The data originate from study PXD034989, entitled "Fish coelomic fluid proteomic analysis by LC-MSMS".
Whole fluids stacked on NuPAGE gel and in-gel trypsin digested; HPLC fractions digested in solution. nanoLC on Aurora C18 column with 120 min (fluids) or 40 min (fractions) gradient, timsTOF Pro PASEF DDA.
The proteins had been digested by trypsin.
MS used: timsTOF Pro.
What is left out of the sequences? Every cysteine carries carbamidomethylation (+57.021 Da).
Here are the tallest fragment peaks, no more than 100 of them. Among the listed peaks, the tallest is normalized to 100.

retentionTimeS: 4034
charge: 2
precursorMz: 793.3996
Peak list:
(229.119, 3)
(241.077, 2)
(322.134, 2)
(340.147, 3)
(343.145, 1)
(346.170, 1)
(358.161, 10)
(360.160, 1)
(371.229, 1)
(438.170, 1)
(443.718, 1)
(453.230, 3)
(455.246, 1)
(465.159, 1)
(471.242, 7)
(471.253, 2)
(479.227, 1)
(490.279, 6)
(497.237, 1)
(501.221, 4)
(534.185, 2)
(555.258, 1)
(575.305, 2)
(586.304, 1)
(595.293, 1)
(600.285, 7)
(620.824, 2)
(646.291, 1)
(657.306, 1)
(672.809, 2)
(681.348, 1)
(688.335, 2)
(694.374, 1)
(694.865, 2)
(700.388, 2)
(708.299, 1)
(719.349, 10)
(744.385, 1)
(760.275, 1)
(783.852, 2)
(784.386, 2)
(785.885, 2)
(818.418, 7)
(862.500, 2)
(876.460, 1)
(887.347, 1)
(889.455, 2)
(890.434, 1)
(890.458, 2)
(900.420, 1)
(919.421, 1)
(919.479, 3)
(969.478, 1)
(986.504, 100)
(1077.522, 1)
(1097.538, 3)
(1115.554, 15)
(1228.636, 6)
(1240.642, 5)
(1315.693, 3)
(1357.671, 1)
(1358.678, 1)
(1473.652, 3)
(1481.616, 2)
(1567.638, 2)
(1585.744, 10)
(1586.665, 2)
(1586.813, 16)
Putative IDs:
  EVELEPAVNDALMR, near certain
Modified residues: none
Elemental formula: C67H112N18O24S
Theoretical neutral mass: 1584.7818 Da
Matched intensity: 63%
Backbone bonds with an ion: 8 of 13
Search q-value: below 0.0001
Measured neutral mass: 1584.785 Da
Residues whose order the peaks leave open: E1-V2, N9-D10, A11-R14
Annotated peaks: y9 at 986.504, y10 at 1115.554, b3 at 358.161, y6 at 719.349, b4 at 471.242, b5 at 600.285, y7 at 818.418, y4 at 490.279, y11 at 1228.636, b3-H2O at 340.147, y10-H2O at 1097.538, b2 at 229.119, b4-H2O at 453.230, prec-H2O²⁺ at 784.386, y8 at 889.455, y12 M+1 at 1358.678, y9-NH3 at 969.478, y12 at 1357.671, int PAVND at 497.237